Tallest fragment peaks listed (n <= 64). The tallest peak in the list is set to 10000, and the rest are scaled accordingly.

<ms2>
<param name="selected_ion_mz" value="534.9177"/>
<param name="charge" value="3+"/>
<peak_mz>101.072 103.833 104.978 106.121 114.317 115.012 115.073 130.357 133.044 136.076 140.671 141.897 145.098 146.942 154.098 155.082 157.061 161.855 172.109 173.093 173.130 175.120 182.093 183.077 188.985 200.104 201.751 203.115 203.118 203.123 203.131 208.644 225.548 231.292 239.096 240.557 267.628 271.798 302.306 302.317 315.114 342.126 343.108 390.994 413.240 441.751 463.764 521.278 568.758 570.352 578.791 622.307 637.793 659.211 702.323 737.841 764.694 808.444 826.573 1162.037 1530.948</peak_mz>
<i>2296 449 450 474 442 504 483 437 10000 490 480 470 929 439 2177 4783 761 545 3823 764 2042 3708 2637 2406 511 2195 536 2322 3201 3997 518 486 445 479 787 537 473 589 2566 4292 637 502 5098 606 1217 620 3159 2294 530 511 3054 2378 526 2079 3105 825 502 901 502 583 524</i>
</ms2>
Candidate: QAC(cam)SDDTPGTRAPAR (prob. 99%)
Modified residues: carbamidomethylation on C3; Chemical formula: C62H103N23O25S; Monoisotopic mass: 1601.7216 Da; Mass error: +6.0 ppm; Bond coverage: 10 of 14; Residues whose order the peaks leave open: P8-T10, R11-A12, P13-A14
Peak labels: 175.120 is y1, 172.109 is y3++, 570.352 is y5, 413.240 is y8++, 463.764 is y9++, 521.278 is y10++, 578.791 is y11++, 622.307 is y12++, 702.323 is y13++, 737.841 is y14++, 200.104 is b2, 808.444 is y8-NH3, 182.093 is b2-H2O, 183.077 is b2-NH3, 342.126 is b3-H2O, 343.108 is b3-NH3, 659.211 is b6-H2O, 101.072 is a1, 155.082 is internal-PG, 133.044 is immonium C(cam)

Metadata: Organism of origin: Bos taurus. Sample details: material: in vitro matured oocytes (pool of 200). Proteolysis was carried out with trypsin. The mass spectrometer used for acquisition was Q Exactive.